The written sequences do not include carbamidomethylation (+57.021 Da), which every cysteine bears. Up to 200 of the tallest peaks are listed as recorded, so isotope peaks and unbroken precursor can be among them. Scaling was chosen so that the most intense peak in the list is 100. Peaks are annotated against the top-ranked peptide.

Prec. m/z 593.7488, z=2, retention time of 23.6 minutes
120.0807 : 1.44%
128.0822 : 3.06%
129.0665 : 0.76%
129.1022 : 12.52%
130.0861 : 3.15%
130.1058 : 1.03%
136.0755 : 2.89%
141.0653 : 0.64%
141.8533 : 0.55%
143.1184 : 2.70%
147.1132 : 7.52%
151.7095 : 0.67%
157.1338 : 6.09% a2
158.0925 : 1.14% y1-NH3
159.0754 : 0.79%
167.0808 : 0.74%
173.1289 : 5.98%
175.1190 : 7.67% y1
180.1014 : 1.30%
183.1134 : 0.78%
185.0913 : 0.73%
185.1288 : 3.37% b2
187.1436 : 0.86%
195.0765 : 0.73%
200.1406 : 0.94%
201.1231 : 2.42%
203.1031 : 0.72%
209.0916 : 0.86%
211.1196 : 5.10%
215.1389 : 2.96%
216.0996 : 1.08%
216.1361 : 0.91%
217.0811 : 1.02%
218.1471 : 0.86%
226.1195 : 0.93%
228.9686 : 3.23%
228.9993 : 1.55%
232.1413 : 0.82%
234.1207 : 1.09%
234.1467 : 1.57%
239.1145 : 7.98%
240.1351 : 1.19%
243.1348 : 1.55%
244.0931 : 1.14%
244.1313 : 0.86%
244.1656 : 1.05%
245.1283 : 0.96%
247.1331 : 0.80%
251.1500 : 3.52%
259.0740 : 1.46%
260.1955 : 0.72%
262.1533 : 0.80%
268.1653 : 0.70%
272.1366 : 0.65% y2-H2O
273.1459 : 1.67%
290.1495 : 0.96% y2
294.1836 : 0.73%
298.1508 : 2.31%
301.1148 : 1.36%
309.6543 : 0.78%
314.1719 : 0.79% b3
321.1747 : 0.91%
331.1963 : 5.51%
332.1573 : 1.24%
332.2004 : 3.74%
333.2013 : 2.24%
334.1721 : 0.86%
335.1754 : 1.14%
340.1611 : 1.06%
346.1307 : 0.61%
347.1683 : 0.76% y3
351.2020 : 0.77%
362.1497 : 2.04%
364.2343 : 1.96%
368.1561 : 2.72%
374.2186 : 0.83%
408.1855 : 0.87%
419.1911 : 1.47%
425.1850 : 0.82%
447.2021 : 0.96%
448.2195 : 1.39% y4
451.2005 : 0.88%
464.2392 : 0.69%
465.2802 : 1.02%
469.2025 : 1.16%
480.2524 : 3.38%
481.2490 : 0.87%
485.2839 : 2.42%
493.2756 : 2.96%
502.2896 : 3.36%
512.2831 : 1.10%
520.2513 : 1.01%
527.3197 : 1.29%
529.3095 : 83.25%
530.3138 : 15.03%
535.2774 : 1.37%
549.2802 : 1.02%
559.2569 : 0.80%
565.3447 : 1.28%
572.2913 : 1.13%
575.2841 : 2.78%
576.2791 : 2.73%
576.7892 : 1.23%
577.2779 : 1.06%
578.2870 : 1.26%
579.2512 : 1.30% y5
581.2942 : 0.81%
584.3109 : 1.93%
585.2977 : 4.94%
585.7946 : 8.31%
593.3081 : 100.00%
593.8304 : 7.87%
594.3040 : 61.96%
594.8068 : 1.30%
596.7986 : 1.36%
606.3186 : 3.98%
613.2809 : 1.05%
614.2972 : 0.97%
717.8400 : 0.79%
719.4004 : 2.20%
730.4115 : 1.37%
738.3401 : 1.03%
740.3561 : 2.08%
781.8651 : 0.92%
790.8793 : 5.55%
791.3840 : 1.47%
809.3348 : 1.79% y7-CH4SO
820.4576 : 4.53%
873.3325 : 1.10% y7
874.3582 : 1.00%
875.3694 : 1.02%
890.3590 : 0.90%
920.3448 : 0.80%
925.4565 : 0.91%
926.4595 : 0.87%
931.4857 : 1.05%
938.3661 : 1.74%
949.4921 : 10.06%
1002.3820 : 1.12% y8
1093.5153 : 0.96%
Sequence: ALEM(ox)M(ox)MTGDR 65%; else ALEM(ox)MM(ox)TGDR 15%; else ALEMM(ox)M(ox)TGDR 10%
Too few site-determining ions to place the modification firmly.

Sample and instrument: Sample conditions: organism: Metallosphaera javensis and Candidatus Micrarchaeota ARM-1; material: whole cells; treatment: co-culture with symbiont ARM-1. Enzyme used for proteolysis: trypsin. Instrument: Orbitrap Exploris 480 (fragmentation by HCD).